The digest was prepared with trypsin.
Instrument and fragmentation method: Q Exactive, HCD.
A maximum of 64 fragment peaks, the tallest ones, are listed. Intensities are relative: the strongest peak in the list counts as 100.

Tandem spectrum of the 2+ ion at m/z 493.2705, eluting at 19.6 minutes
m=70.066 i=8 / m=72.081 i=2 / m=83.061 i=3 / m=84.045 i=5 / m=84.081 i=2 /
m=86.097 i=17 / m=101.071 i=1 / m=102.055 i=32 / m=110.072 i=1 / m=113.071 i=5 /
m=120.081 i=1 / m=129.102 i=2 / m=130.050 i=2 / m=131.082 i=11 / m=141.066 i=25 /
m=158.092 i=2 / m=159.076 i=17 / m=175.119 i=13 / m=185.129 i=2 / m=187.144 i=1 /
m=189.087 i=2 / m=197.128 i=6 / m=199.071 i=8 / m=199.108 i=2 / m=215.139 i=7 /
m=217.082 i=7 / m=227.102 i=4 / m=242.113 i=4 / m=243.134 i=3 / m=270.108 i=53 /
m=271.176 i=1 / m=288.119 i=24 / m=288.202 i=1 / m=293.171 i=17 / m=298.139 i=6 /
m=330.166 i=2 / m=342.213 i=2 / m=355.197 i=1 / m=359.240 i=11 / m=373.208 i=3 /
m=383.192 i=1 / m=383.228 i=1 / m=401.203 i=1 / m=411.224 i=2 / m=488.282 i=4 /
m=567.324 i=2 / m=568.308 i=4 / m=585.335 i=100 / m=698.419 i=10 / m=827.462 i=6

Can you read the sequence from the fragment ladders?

Neutral mass 984.526 Da (precursor m/z 493.2705, 2+).

y ions, from the C-terminus, starting at water plus a proton (19.018):
y1 175.119: +156.101 = R
y2 288.202: +113.083 = L/I
y3 359.240: +71.038 = A
y4 488.282: +129.042 = E
y5 585.335: +97.053 = P
y6 698.419: +113.084 = L/I
y7 827.462: +129.043 = E
Subtracting the last y ion from MH+: 158.07 = perhaps A + S, or G + T (order unknown)

Take a proton (1.007) as the start and read the b series from the N-terminus:
b2 159.076: +158.069 = perhaps A + S, or G + T (order unknown)
b3 288.119: +129.043 = E
b4 401.203: +113.084 = L/I

That gives {158.069}ELPEALR; these steps do not settle the rest. I and L are not distinguished.

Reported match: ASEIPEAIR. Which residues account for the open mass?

Gap 158.069 -> AS (158.069)
Whole peptide: calculated 984.524 Da, measured 984.526.

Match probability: 0.99
Assignments: 70.066 = immonium P | 84.045 = immonium E-H2O | 86.097 = immonium L/I | 102.055 = immonium E | 131.082 = a2 | 141.066 = b2-H2O | 158.092 = y1-NH3 | 159.076 = b2 | 175.119 = y1 | 185.129 = int AI | 189.087 = int SE-CO | 199.071 = int SE-H2O | 199.108 = int PE-CO | 215.139 = int EI-CO | 217.082 = int SE | 227.102 = int PE | 243.134 = int EI | 270.108 = b3-H2O | 271.176 = y2-NH3 | 288.119 = b3 | 288.202 = y2 | 293.171 = y5++ | 298.139 = int PEA | 330.166 = int SEI | 342.213 = y3-NH3 | 359.240 = y3 | 373.208 = a4 | 383.192 = b4-H2O | 401.203 = b4 | 411.224 = int IPEA | 488.282 = y4 | 567.324 = y5-H2O | 568.308 = y5-NH3 | 585.335 = y5 | 698.419 = y6 | 827.462 = y7